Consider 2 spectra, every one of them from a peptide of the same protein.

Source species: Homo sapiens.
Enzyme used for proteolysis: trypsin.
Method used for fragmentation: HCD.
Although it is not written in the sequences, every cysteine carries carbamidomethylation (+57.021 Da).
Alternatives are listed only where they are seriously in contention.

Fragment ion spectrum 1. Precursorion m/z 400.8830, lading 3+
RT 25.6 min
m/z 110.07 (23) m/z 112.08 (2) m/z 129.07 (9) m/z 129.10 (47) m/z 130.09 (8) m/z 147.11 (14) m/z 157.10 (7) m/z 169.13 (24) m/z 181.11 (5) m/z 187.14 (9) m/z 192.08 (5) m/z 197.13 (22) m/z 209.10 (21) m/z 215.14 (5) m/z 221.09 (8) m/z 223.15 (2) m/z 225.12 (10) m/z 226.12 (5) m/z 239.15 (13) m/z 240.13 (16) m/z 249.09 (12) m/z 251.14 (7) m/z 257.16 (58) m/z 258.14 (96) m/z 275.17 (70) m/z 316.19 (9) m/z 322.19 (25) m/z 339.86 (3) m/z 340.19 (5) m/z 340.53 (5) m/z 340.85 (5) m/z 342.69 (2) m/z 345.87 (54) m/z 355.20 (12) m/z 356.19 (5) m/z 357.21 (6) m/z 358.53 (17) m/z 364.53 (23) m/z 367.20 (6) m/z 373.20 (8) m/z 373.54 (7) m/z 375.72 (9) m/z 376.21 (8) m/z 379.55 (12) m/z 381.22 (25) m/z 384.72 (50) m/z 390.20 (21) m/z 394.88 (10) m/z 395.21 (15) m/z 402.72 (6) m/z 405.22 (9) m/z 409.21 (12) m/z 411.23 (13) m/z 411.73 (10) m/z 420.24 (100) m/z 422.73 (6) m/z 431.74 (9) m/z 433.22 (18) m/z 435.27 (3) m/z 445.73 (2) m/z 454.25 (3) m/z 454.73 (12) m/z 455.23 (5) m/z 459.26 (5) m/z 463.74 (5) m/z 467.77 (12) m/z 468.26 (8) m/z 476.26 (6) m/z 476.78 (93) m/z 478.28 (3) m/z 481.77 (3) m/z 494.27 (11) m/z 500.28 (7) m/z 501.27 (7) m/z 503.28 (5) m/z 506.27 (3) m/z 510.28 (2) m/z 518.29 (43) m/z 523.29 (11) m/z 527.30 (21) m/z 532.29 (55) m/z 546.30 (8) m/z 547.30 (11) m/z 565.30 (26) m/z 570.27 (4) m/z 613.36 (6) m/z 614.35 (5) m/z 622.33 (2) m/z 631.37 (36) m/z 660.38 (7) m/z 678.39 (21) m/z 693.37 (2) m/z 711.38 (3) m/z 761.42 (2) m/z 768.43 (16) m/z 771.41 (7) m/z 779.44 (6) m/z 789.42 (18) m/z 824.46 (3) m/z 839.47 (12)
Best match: M(+15.99)TLAHIKDQK
Confidence: 0.99
Labelled peaks: y1 (147.11); y2 (275.17); y3 (390.20); y4 (518.29); y5 (631.37); y5 2+ (316.19); y6 (768.43); y6 2+ (384.72); y7 (839.47); y7 2+ (420.24); y8 2+ (476.78); y9 2+ (527.30); b2 (249.09); b5 (570.27); b8 2+ (463.74); y1-H2O (129.10); y1-NH3 (130.09); y2-H2O (257.16); y2-NH3 (258.14); y4-H2O (500.28); y4-NH3 2+ (251.14); y5-H2O (613.36); y5-NH3 (614.35); y6-H2O 2+ (375.72); y6-NH3 2+ (376.21); y7-H2O 2+ (411.23); y7-NH3 2+ (411.73); y8-H2O 2+ (467.77); y8-NH3 2+ (468.26); b5-CH4SO (506.27); b8-H2O 2+ (454.73); b8-NH3 2+ (455.23); a2 (221.09); prec-CH4SO 3+ (379.55); prec-H2O 3+ (394.88); prec-NH3 3+ (395.21); int AH-CO (181.11); int TL-CO (187.14); int TL-H2O (197.13); int AH (209.10); int TL (215.14); int LAH (322.19); int IKD (357.21); int LAHI (435.27); int HIKD (494.27); imm(H) (110.07)

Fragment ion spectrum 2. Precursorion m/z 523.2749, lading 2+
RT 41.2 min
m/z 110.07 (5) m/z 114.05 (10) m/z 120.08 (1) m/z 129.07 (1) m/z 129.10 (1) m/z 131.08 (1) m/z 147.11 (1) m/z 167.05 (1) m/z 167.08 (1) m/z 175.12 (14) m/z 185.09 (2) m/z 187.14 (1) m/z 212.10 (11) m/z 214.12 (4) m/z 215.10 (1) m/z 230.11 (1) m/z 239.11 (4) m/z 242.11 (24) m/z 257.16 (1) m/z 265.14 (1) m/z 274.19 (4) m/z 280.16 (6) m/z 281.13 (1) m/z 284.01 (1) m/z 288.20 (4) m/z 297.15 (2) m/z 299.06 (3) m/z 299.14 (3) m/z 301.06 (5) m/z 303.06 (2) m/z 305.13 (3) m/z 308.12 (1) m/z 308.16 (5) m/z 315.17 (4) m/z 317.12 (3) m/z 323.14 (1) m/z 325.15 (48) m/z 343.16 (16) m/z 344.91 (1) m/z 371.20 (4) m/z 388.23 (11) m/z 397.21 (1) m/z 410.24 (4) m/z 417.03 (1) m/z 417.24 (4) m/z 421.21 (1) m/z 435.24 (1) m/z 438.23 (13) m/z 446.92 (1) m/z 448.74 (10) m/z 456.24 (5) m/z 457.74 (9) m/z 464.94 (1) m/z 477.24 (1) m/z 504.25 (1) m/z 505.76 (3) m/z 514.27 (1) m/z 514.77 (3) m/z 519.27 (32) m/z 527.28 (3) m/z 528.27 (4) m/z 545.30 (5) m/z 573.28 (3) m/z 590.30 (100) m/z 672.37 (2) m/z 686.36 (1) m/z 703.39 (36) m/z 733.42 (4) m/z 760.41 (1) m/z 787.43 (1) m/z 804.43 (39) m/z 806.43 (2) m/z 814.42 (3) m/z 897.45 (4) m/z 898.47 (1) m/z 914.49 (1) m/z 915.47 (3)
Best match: (+42.01)-AQTLAMNVR
Confidence: 0.99
Labelled peaks: y1 (175.12); y2 (274.19); y3 (388.23); y4 (519.27); y5 (590.30); y6 (703.39); y7 (804.43); b1 (114.05); b2 (242.11); b3 (343.16); b4 (456.24); b5 (527.28); y2-NH3 (257.16); y3-NH3 (371.20); y5-NH3 (573.28); y6-NH3 (686.36); y8-NH3 (915.47); y8-H2O 2+ (457.74); b3-H2O (325.15); b4-H2O (438.23); a2 (214.12); a3 (315.17); prec-H2O 2+ (514.27); int QT-H2O (212.10); int QT (230.11); int AMN (317.12)

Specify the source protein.
MHC class I polypeptide-related sequence A (MICA, Q29983).

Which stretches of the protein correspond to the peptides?
MTLAHIKDQK (98-107), AQTLAMNVR (158-166).

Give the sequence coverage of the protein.
5% of the sequence (19 out of 383 residues).